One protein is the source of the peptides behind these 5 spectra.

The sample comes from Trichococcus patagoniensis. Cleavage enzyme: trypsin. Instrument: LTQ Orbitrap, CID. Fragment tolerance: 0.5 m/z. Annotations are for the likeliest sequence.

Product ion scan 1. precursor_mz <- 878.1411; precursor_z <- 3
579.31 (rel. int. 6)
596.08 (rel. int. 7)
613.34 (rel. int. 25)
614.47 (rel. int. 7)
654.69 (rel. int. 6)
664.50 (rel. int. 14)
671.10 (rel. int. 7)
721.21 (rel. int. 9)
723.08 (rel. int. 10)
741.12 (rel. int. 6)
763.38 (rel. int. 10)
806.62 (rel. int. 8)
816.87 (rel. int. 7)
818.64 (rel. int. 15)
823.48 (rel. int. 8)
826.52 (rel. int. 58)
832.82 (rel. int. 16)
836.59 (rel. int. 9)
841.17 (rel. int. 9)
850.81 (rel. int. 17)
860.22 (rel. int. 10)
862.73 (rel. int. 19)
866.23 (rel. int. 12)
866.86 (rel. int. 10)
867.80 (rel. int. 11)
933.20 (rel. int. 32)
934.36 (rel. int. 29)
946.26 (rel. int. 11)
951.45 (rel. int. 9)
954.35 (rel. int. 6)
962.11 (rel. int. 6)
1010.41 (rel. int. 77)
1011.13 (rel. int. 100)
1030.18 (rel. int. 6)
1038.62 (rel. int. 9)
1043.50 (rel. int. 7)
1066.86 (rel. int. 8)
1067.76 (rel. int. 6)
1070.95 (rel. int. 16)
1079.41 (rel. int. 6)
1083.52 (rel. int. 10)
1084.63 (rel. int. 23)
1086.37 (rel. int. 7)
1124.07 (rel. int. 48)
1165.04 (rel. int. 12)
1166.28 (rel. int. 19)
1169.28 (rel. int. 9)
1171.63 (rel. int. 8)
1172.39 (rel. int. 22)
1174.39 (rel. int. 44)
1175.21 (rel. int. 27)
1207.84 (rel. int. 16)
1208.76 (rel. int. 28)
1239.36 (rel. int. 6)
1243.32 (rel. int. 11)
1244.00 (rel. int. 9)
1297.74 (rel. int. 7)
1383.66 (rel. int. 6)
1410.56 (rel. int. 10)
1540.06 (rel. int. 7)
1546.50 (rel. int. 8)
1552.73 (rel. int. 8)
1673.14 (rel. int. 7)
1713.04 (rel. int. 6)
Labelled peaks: {"836.59": "y8", "933.20": "y9", "1171.63": "y11", "1383.66": "y13", "962.11": "y17^2", "1010.41": "y18^2", "1124.07": "y20^2", "1174.39": "y21^2", "826.52": "y22^3", "613.34": "b6", "850.81": "b15^2", "1244.00": "b23^2", "614.47": "b6 isotope"}
Candidate: GVKTNIPFMFNVITHPIFVSGDAK
Estimated confidence: 0.99

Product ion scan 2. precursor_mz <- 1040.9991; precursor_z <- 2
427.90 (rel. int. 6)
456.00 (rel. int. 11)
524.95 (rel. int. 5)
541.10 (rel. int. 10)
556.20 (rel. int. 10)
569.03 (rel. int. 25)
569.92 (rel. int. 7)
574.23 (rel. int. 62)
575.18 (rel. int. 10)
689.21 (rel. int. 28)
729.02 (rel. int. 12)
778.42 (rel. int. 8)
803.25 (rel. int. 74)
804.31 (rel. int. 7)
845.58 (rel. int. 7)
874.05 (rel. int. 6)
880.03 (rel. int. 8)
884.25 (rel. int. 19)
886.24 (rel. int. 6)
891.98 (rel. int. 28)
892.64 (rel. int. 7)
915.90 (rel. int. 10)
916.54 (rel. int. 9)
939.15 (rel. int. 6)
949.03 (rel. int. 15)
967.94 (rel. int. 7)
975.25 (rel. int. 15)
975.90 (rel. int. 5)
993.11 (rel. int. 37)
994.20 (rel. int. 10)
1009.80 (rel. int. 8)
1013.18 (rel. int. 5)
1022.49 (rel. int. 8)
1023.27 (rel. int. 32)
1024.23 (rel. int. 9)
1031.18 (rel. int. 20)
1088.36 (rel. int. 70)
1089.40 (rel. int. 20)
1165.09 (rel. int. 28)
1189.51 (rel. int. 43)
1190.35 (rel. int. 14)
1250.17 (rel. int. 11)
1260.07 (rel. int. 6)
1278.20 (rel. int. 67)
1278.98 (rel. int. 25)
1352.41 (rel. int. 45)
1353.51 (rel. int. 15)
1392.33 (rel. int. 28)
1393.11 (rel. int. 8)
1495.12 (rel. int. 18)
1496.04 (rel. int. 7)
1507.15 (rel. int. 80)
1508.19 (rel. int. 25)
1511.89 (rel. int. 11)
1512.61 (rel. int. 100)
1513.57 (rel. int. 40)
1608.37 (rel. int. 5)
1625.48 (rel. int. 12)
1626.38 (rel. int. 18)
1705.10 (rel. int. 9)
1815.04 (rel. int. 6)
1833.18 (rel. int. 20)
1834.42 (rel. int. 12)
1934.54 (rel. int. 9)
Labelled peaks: {"574.23": "y5", "689.21": "y6", "803.25": "y7", "916.54": "y8", "1031.18": "y9", "1088.36": "y10", "1189.51": "y11", "1352.41": "y12", "1512.61": "y13", "1625.48": "y14", "884.25": "y16^2", "949.03": "y17^2", "456.00": "b5", "569.03": "b6", "729.02": "b7", "891.98": "b8", "993.11": "b9", "1165.09": "b11", "1278.20": "b12", "1392.33": "b13", "1934.54": "b18", "556.20": "y5-18", "1013.18": "y9-18", "1608.37": "y14-17", "874.05": "b8-18", "975.25": "b9-18", "427.90": "a5", "541.10": "a6", "569.92": "b6 isotope", "575.18": "y5 isotope", "804.31": "y7 isotope", "994.20": "b9 isotope", "1089.40": "y10 isotope", "1190.35": "y11 isotope", "1353.51": "y12 isotope", "1513.57": "y13 isotope"}
Candidate: IAEAAIC[Carbamidomethyl]YTGDINDPTQTK
Estimated confidence: 0.99

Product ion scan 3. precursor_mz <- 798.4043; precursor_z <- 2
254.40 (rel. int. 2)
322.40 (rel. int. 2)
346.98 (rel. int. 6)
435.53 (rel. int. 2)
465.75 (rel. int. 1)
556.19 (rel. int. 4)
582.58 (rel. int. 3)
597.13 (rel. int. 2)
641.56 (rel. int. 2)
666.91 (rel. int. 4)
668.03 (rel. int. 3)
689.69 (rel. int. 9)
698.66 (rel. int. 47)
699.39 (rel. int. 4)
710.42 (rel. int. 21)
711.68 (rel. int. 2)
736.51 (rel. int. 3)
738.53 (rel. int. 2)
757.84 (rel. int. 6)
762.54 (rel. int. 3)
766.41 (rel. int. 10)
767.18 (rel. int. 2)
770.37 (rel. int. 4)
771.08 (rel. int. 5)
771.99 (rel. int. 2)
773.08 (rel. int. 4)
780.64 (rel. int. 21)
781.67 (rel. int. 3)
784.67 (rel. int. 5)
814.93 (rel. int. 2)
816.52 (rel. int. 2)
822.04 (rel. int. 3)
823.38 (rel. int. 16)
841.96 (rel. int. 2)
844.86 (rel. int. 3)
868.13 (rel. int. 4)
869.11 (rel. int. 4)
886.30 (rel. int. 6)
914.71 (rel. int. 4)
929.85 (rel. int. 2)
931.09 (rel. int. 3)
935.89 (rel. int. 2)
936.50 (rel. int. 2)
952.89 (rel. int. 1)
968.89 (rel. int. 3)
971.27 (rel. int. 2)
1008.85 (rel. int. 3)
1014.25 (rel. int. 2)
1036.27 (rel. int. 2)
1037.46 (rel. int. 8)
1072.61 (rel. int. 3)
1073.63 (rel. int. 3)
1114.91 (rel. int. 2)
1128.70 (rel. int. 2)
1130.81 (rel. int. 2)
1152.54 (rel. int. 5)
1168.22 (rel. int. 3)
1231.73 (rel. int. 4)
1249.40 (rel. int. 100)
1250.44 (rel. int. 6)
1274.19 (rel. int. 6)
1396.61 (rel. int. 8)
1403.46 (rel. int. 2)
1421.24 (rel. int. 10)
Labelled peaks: {"710.42": "y5", "823.38": "y6", "936.50": "y7", "1037.46": "y8", "1152.54": "y9", "1249.40": "y10", "1396.61": "y11", "698.66": "y11^2", "346.98": "b3", "773.08": "b7", "886.30": "b8", "1421.24": "b12", "689.69": "y11-18^2", "1250.44": "y10 isotope"}
Candidate: AQM[Oxidation]PDTLLQM[Oxidation]LFR
Estimated confidence: 0.99

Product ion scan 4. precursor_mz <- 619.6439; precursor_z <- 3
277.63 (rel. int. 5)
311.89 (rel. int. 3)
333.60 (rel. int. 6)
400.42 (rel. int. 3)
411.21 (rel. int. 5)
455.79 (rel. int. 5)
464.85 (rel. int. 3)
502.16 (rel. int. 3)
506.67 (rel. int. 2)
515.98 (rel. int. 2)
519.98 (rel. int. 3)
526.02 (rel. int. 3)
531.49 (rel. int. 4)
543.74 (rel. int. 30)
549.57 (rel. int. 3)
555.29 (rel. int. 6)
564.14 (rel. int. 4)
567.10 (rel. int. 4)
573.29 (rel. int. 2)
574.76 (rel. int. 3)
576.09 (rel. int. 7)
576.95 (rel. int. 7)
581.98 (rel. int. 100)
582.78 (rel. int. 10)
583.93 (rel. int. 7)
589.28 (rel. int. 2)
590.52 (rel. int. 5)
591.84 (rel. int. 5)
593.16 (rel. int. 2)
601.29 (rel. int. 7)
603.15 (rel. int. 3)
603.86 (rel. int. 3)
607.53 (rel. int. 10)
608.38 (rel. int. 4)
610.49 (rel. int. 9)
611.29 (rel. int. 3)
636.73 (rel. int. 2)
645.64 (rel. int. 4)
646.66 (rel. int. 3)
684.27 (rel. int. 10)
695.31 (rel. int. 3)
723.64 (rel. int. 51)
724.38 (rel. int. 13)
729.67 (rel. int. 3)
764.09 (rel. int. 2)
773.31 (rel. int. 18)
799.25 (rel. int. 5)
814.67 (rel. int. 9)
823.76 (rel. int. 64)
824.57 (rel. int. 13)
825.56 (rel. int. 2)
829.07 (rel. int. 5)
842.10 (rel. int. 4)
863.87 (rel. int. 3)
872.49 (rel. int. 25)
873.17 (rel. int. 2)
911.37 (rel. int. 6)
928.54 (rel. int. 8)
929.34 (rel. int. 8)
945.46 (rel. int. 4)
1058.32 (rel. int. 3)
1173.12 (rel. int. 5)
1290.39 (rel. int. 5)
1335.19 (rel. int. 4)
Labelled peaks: {"555.29": "y5", "684.27": "y6", "799.25": "y7", "928.54": "y8", "464.85": "y8^2", "564.14": "y10^2", "1290.39": "y11", "695.31": "y12^2", "823.76": "y15^2", "872.49": "y16^2", "581.98": "y16^3", "929.34": "b9", "842.10": "b16^2", "543.74": "y15-18^3", "723.64": "y13^2 or b14^2", "773.31": "y14^2 or b15^2"}
Candidate: IPTVGVYAQEDEGSVHR
Estimated confidence: 0.99

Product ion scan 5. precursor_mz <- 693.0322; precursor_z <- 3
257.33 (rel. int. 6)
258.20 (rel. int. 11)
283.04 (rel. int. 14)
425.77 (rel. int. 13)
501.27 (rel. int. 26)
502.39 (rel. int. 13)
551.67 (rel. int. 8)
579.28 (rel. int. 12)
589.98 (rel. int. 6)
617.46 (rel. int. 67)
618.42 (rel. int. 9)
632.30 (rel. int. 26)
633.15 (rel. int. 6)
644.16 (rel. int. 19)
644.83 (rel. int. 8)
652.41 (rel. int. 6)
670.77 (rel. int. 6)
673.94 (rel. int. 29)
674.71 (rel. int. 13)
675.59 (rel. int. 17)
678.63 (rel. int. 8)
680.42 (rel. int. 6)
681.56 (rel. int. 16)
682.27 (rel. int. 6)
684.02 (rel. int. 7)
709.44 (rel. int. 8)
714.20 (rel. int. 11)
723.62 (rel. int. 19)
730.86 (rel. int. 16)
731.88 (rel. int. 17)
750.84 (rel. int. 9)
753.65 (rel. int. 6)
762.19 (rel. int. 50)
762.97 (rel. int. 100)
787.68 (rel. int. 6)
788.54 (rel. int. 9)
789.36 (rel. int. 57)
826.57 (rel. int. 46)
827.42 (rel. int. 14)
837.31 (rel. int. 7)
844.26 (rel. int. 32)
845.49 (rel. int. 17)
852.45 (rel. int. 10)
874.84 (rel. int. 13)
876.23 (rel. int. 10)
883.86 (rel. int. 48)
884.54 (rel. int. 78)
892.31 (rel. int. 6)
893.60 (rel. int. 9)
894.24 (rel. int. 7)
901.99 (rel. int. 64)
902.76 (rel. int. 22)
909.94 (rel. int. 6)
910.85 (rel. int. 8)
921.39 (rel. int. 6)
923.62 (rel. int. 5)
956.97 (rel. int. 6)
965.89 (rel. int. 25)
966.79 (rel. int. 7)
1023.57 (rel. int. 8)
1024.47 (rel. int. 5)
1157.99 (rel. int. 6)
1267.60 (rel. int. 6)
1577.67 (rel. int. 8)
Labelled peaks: {"501.27": "y4", "632.30": "y5", "844.26": "y7", "579.28": "y10^2", "762.19": "y13^2", "826.57": "y14^2", "883.86": "y15^2", "589.98": "y15^3", "644.16": "y16^3", "617.46": "b10^2", "673.94": "b11^2", "723.62": "b12^2", "837.31": "b14^2", "901.99": "b15^2", "258.20": "y2-17", "753.65": "y13-18^2", "283.04": "a2", "551.67": "y14^3 or b9-17^2", "789.36": "b13^2 or b6-18", "965.89": "y16^2 or b16^2", "633.15": "y5 isotope"}
Candidate: FYDKPRIPTDIVMPEQK
Estimated confidence: 0.99

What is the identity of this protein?
Pyruvate carboxylase (C8U37_10548, A0A2T5IMW3).

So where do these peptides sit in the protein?
IPTVGVYAQEDEGSVHR (25-41), GVKTNIPFMFNVITHPIFVSGDAK (419-442), FYDKPRIPTDIVMPEQK (487-503), AQMPDTLLQMLFR (598-610), IAEAAICYTGDINDPTQTK (665-683).

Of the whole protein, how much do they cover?
90 of 1143 residues (8%).